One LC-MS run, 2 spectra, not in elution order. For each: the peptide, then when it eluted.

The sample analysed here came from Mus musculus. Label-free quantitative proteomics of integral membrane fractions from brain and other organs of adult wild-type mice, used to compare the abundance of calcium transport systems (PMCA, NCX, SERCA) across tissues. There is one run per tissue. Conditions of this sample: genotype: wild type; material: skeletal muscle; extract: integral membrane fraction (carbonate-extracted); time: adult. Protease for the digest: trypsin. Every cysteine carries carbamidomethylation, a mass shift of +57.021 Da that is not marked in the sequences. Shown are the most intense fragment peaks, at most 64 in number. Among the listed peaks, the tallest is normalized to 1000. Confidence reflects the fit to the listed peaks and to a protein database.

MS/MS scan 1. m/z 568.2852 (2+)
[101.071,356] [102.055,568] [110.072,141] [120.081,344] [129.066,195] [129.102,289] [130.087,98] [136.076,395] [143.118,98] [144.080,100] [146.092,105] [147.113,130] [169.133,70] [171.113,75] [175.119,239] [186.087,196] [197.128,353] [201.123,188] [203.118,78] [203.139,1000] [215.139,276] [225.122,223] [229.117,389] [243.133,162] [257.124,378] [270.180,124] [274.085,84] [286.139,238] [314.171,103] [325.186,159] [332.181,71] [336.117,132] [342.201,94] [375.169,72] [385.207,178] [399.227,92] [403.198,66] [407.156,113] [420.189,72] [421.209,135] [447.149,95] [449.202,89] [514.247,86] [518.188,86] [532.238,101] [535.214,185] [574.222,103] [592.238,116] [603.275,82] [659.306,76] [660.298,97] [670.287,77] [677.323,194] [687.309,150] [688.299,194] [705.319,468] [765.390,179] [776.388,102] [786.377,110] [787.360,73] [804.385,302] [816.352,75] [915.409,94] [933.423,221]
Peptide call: AGQYDGLVELA - 0.99
Peak labels: 203.139 y2 | 102.055 E immonium | 705.319 b7 | 136.076 Y immonium | 229.117 internal VE | 257.124 b3 | 101.071 a2 | 804.385 b8 | 215.139 internal EL-CO | 286.139 internal DGL | 225.122 internal EL-H2O | 933.423 b9 | 186.087 internal GQ | 129.066 b2 | 677.323 a7 | 688.299 b7-NH3 | 201.123 internal VE-CO | 535.214 b5 | 385.207 internal DGLV | 243.133 internal EL | 687.309 b7-H2O | 336.117 internal YDG | 270.180 internal GLV | 592.238 b6 | 407.156 internal QYD | 786.377 b8-H2O | 314.171 y3-H2O | 574.222 b6-H2O | 776.388 a8 | 143.118 internal GL-CO | 342.201 internal LVE | 915.409 b9-H2O | 449.202 internal YDGL | 518.188 b5-NH3 | 171.113 internal GL | 787.360 b8-NH3 | 420.189 b4 | 332.181 y3
Recorded at 105.6 min

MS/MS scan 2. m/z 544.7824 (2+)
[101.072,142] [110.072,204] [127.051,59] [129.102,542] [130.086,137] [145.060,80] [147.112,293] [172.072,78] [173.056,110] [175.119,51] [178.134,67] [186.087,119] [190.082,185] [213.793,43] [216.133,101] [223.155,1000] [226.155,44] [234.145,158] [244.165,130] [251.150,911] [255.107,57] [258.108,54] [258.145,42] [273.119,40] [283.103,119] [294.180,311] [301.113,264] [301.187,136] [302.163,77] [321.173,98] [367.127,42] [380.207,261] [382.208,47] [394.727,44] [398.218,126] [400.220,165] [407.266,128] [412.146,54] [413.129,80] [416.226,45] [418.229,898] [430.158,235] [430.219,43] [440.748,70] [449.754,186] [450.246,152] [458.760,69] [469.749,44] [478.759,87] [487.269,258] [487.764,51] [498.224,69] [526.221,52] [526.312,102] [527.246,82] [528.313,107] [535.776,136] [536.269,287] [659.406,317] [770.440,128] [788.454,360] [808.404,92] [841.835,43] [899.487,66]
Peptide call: N[Deamidated]GQEIKPSSK - 0.98
Peak labels: 418.229 y4 | 129.102 y1-H2O | 788.454 y7 | 659.406 y6 | 147.112 y1 | 536.269 p-NH3 2+ | 301.113 b3 | 487.269 y9 2+ | 430.158 b4 | 449.754 y8-H2O 2+ | 400.220 y4-H2O | 234.145 y2 | 450.246 y8-NH3 2+ | 101.072 Q immonium | 130.086 y1-NH3 | 535.776 p-H2O 2+ | 770.440 y7-H2O | 186.087 internal GQ | 283.103 b3-H2O | 173.056 b2 | 528.313 y5-H2O | 216.133 y2-H2O | 321.173 y3 | 478.759 y9-NH3 2+ | 145.060 a2 | 413.129 b4-NH3 | 458.760 y8 2+ | 899.487 y8-NH3 | 258.108 internal QE | 412.146 b4-H2O | 526.221 b5-NH3 | 226.155 internal KP | 394.727 y7 2+ | 273.119 a3
Recorded at 20.3 min